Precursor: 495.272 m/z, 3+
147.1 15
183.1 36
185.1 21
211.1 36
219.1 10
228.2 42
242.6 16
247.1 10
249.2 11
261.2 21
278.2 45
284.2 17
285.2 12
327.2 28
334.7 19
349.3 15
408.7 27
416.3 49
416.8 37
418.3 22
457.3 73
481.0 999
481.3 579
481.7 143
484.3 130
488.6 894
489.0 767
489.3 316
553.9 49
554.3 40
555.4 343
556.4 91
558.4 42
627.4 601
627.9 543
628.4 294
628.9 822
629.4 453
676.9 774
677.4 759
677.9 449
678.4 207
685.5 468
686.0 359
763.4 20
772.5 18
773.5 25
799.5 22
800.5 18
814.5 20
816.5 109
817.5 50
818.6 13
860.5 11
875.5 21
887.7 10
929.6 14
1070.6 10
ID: (carb)-ALGRPDYLASLHK (0.70)
Peaks accounted for:
228.2 → b2
327.2 → b6^2
408.7 → b7^2
416.3 → y7^2
484.3 → y4
489.3 → precursor-18^3
555.4 → y5
556.4 → y5 iso1
628.9 → y11^2
685.5 → y12^2
799.5 → b7-17
814.5 → y7-17
816.5 → b7
817.5 → b7 iso1

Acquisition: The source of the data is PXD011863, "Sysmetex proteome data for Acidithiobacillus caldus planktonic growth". The sample was taken from Acidithiobacillus caldus. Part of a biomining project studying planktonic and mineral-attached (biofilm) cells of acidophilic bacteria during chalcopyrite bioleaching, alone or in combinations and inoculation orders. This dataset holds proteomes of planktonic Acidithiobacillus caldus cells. Sample conditions: material: planktonic cells. Proteins were cut into peptides with trypsin. The mass spectrometer used for acquisition was LTQ Orbitrap Elite. Low-resolution MS/MS; allow 0.5 m/z on fragment masses.